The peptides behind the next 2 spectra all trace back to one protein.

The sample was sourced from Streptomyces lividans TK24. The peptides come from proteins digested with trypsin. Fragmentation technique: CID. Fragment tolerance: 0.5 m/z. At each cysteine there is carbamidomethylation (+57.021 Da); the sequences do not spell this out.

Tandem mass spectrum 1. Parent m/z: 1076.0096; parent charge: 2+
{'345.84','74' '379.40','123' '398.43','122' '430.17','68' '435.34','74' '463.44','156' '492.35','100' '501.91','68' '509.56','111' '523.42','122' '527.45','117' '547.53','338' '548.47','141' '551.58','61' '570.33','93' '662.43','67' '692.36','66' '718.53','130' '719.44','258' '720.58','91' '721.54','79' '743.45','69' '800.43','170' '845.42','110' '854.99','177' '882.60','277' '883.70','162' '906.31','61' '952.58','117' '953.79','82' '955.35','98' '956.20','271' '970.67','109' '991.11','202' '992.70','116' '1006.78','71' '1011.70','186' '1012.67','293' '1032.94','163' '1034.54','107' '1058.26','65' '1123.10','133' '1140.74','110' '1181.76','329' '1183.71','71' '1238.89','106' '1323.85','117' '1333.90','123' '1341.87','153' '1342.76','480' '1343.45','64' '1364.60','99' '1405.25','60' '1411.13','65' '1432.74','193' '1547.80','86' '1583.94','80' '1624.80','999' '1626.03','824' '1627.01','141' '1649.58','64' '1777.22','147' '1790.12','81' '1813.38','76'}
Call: GLAPSTPADCGLEYGDLATSR - 99%
Peaks accounted for: 398.43 a5 | 509.56 b6-H2O | 527.45 b6 | 547.53 y5 | 548.47 y5 13C | 662.43 y6 | 719.44 y7 | 720.58 y7 13C | 882.60 y8 | 883.70 y8 13C | 952.58 b10-H2O | 970.67 b10 | 991.11 y19++ | 1011.70 y9 | 1140.74 b12 | 1181.76 y11 | 1323.85 y12-H2O | 1341.87 y12 | 1432.74 b14 | 1624.80 y15

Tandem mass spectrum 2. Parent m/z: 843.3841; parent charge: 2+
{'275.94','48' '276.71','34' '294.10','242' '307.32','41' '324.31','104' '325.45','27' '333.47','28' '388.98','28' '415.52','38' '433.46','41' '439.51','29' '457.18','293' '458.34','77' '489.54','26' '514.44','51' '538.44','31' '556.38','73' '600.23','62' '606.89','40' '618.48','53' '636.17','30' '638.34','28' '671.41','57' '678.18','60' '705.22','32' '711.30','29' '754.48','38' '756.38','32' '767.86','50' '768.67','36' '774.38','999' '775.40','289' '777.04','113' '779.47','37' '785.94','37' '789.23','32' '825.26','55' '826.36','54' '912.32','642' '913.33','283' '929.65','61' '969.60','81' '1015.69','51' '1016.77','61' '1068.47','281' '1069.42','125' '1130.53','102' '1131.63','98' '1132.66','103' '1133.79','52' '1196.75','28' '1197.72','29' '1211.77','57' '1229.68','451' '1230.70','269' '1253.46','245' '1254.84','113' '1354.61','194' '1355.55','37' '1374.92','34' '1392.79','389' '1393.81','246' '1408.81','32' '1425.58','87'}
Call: FLATGQRPGSDVYCD - 99%
Peaks accounted for: 294.10 y2 | 457.18 y3 | 458.34 y3 13C | 556.38 y4 | 671.41 y5 | 756.38 b7-H2O | 774.38 b7 | 775.40 b7 13C | 777.04 b14++ | 912.32 y8 | 913.33 y8 13C | 1015.69 b10 | 1068.47 y9 | 1069.42 y9 13C | 1130.53 b11 | 1211.77 b12-H2O | 1229.68 b12 | 1230.70 b12 13C | 1253.46 y11 | 1354.61 y12 | 1355.55 y12 13C | 1392.79 b13 | 1393.81 b13 13C | 1425.58 y13

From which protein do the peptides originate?
Secreted protein (SLIV_25105, A0ABM5R6L3).

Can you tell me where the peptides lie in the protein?
GLAPSTPADCGLEYGDLATSR (133-153), FLATGQRPGSDVYCD (485-499).

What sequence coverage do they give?
Coverage = 36/499 residues = 7%.